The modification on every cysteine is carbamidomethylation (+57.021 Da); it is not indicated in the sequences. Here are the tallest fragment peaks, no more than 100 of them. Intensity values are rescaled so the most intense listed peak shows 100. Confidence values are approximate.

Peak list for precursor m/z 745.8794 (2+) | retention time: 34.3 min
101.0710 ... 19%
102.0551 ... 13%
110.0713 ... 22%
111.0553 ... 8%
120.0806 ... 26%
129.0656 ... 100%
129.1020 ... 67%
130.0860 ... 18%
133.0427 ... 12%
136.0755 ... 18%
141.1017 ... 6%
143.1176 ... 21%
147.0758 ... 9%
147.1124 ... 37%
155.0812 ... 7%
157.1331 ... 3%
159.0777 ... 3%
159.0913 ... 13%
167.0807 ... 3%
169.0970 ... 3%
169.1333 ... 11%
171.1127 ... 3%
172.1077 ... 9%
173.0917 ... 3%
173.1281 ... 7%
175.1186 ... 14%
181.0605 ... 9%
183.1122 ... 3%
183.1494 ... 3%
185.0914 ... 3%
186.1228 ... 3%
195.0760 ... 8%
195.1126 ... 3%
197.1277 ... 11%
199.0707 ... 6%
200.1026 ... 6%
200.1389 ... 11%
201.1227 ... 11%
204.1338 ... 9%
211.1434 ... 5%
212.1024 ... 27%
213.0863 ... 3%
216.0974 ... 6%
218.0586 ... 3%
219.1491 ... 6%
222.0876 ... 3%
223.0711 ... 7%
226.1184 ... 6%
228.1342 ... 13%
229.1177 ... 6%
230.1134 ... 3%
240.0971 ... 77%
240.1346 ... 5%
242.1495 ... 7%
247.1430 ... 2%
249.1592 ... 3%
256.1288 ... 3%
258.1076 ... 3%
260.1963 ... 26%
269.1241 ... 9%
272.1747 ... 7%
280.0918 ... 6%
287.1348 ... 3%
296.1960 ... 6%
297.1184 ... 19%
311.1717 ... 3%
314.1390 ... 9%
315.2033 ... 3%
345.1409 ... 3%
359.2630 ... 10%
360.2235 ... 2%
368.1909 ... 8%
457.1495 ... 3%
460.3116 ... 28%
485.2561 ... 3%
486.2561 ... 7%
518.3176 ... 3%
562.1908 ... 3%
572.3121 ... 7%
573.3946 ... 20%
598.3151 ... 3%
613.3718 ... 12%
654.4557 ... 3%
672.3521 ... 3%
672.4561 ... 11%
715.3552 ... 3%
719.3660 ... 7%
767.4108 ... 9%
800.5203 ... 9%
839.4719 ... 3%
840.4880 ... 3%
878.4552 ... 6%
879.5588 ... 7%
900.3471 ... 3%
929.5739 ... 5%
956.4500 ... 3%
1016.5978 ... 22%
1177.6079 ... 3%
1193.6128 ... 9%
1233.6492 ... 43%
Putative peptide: [Acetyl]-SQGCSEQVLTVLK 99%
PTMs: acetylation on the N-terminus
Molecular formula: C62H107N17O23S
Error: -0.3 ppm
Bond coverage: 9 of 12
Neutral mass: 1489.744 Da
Residues whose order the peaks leave open: S1-Q2, G3-C4, Q7-V8
Ion assignments: [(147.1124, "y1"), (260.1963, "y2"), (359.2630, "y3"), (460.3116, "y4"), (573.3946, "y5"), (800.5203, "y7"), (1016.5978, "y9"), (1233.6492, "y11"), (258.1076, "b2"), (562.1908, "b5"), (129.1020, "y1-H2O"), (130.0860, "y1-NH3"), (654.4557, "y6-H2O"), (672.3521, "y12-H2O++"), (240.0971, "b2-H2O"), (297.1184, "b3-H2O"), (457.1495, "b4-H2O"), (900.3471, "b8-H2O"), (102.0551, "a1"), (230.1134, "a2"), (287.1348, "a3"), (345.1409, "int SEQ"), (101.0710, "imm. Q"), (133.0427, "imm. C(cam)")]

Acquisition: Organism: Homo sapiens. Sample details: run type: fraction series; strain: MHCC97H; material: cells; health: hepatocellular carcinoma; method: Q Exactive, data-dependent LC-MS/MS. The experiment used HCD for fragmentation.